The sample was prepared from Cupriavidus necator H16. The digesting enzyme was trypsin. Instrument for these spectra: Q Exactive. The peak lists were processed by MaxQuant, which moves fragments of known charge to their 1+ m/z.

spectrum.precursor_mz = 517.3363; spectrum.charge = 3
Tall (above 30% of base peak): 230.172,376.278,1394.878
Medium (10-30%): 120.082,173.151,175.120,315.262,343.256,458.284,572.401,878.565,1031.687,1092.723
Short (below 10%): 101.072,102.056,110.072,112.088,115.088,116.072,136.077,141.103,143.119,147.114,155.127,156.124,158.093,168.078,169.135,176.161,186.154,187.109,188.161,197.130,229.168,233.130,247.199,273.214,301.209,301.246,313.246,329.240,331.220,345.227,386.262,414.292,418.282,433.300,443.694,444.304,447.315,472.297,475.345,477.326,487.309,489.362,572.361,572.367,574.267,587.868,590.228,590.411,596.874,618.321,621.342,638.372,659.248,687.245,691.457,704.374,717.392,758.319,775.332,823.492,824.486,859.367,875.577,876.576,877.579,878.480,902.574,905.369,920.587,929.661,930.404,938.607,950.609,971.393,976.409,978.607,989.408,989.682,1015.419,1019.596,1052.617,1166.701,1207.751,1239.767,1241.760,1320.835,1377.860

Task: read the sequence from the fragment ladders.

A precursor at m/z 517.3363 with charge 3+ means a neutral mass of 1548.987 Da.

y ladder (C-terminus first), start = water + proton (19.018):
y1 376.278: +357.260 = K(+229.16)
y2 475.345: +99.067 = V
y3 572.401: +97.056 = P
y4 929.661: +357.260 = K(+229.16)
y5 1092.723: +163.062 = Y
y6 1207.751: +115.028 = D
From the end of the y ladder to the whole peptide (MH+): 342.24 = L/I with the terminal +229.16

The b-ion series, read from the N-terminus, with a start of 1.007 (one proton):
b1 343.256: +342.249 = L/I with the terminal +229.16
b2 458.284: +115.028 = D
b3 621.342: +163.058 = Y
b4 978.607: +357.265 = K(+229.16)
MH+ - H2O - last b ion: 553.38 = a stretch that the mass alone does not identify

So the match is [TMT6plex]-LDYK[TMT6plex]PVK[TMT6plex], and its mass works out to 1548.985 Da. The steps do not tell L from I, so the letters chosen there are not shown by the ladders.

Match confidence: very strong, 99%
Fragment assignments: [(376.278, "y1"), (475.345, "y2"), (572.401, "y3"), (929.661, "y4"), (1092.723, "y5"), (1207.751, "y6"), (343.256, "b1"), (458.284, "b2"), (621.342, "b3"), (978.607, "b4"), (587.868, "b6^2"), (315.262, "a1"), (950.609, "a4"), (136.077, "immonium Y"), (230.172, "intact tag")]